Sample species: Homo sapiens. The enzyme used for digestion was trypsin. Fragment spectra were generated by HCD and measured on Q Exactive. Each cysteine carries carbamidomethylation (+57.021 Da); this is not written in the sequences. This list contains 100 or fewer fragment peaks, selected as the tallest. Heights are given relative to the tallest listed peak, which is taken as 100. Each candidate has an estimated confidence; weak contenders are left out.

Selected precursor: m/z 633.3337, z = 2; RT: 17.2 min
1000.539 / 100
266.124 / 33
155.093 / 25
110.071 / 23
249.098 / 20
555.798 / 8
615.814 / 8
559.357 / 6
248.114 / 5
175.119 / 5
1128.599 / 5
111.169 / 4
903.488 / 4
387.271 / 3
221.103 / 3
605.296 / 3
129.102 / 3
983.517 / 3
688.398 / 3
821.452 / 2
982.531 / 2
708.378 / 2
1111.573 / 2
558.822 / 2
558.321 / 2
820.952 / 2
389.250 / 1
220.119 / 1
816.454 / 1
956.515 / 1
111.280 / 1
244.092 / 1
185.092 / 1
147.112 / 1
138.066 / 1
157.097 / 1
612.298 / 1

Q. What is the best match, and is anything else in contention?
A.
* HQPSQEGLTLR [near certain, 99%]

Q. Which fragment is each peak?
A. {"110.07": "imm(H)", "157.10": "PS-CO internal", "175.12": "y1", "185.09": "PS internal", "248.11": "b2-H2O", "249.10": "b2-NH3", "266.12": "b2", "389.25": "y3", "555.80": "y10-H2O^2", "559.36": "y5", "612.30": "PSQEGL internal", "688.40": "y6", "816.45": "y7", "903.49": "y8", "982.53": "y9-H2O", "983.52": "y9-NH3", "1000.54": "y9", "1111.57": "y10-NH3", "1128.60": "y10"}